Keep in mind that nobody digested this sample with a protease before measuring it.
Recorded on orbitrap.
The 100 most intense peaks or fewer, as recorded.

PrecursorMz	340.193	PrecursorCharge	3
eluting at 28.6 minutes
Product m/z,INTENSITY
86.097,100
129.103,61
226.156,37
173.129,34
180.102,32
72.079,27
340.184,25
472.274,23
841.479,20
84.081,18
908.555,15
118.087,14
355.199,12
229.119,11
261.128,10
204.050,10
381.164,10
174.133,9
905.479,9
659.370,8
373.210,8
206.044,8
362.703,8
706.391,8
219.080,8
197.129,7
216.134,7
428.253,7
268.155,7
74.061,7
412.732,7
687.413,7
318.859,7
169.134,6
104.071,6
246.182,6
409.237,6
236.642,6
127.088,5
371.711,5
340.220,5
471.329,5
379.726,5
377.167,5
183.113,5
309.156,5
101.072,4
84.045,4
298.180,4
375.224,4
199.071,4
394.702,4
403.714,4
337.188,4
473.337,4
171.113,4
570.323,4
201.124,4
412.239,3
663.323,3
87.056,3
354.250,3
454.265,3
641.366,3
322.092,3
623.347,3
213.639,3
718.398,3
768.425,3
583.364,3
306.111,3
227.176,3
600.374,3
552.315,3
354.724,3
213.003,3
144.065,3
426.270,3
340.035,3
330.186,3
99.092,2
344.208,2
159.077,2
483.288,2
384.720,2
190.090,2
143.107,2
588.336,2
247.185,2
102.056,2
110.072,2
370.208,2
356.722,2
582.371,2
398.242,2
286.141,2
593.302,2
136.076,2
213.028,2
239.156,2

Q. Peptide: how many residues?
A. It contains 9 residues.

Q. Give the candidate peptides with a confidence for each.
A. LM[Oxidation]ASKPKEV
Estimated probability: 99%
Competing matches: none close

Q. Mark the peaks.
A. 86.097 imm L/I | 72.079 imm V | 472.274 y4 | 841.479 y8-CH4SO | 84.081 imm K-NH3 | 118.087 y1 | 355.199 b4-CH4SO | 229.119 y2-H2O | 261.128 b2 | 905.479 y8 | 197.129 b2-CH4SO | 687.413 y6 | 318.859 parent-CH4SO^3 | 236.642 y4^2 | 379.726 y7^2 | 84.045 imm E-H2O | 375.224 y3 | 354.250 internal-KPK | 454.265 y4-H2O | 306.111 internal-M[Oxidation]AS | 600.374 y5 | 344.208 y6^2 | 102.056 imm E | 582.371 y5-H2O

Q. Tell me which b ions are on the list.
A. b2.

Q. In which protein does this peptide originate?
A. RecQ-mediated genome instability protein 1 (RMI1, Q9H9A7), residues 497 to 505.

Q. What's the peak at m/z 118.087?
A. Ion y1 is the peak at m/z 118.087: the last residue (V), charge 1+.

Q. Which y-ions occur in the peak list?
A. y1, y3, y4, y5, y6, y7 and y8.